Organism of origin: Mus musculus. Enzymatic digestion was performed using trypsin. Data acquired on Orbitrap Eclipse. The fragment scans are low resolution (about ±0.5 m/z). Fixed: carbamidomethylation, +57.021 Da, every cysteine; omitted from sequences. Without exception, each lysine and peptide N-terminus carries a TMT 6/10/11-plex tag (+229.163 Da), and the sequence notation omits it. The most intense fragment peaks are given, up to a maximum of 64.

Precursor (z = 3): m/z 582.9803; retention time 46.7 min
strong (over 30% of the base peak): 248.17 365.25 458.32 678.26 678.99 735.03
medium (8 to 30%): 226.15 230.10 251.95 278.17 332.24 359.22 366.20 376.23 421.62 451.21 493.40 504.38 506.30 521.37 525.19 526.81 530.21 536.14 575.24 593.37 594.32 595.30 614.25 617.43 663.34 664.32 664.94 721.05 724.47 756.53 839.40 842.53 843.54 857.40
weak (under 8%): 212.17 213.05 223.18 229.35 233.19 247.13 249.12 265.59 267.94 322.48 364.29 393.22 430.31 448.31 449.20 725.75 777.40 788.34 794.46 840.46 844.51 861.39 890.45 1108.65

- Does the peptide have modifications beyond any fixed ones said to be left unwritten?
  Modifications to report: none.

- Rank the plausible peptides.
  YLSYTLNPDYIR
ID confidence: almost certain, 99%

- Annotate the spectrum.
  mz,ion
226.15,y3++
332.24,y5++
365.25,a1
393.22,b1
451.21,y3
506.30,b2
575.24,b3-H2O
593.37,b3
594.32,b3 13C
663.34,y5
678.26,y11++
756.53,b4
777.40,y6
839.40,b5-H2O
840.46,b5-H2O 13C
857.40,b5
890.45,y7

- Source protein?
  Aminopeptidase N (Anpep, P97449), residues 843 to 854.

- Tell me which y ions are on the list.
  y3, y5, y6, y7 and y11.